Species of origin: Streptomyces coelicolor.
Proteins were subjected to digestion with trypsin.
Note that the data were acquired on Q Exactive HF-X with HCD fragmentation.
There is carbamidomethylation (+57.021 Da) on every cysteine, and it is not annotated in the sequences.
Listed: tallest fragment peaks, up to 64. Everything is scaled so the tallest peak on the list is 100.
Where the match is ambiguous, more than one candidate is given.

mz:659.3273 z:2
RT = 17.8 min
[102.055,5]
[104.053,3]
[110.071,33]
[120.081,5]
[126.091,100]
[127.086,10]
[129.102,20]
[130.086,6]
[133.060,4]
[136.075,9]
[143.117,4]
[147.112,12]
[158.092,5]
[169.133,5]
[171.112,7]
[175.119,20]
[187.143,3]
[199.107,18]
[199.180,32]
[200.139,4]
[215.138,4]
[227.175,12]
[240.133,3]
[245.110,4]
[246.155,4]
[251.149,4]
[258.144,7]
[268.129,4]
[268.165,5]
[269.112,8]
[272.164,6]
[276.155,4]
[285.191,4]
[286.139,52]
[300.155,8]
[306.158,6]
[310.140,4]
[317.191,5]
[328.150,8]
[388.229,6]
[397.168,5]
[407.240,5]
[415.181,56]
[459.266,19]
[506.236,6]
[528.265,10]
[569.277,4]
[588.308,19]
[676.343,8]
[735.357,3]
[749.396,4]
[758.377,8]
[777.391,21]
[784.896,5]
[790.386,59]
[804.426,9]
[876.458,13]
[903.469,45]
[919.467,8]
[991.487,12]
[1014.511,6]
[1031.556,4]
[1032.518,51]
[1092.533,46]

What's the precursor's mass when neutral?
In daltons, 1316.640, from (m/z − 1.00728) × 2.

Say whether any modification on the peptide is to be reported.
Affirmative: acetylation on K2.

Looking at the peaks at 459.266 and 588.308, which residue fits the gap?
Observed difference: 129.042. Matching residue: glutamate (E). Residue mass: 129.043.

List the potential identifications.
#1 DK[Acetyl]ELMAEAAAAR (high)

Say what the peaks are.
ion	m/z
immonium E	102.055
immonium M	104.053
immonium K(ac)-NH3	126.091
immonium K(ac)	143.117
y1-NH3+	158.092
y1+	175.119
y2+	246.155
a2+	258.144
b2-H2O+	268.129
b2-NH3+	269.112
b2+	286.139
internal-K[Acetyl]E	300.155
y3+	317.191
y4+	388.229
b3-H2O+	397.168
b3+	415.181
y5+	459.266
b4+	528.265
y6+	588.308
y8+	790.386
y9+	903.469
y10+	1032.518

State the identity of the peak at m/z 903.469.
m/z 903.469 is due to y9+, that is, the last 9 residues (LMAEAAAAR), charge 1+.

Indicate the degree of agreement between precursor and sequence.
From the calculated m/z, 659.3270, an error of +0.5 ppm follows.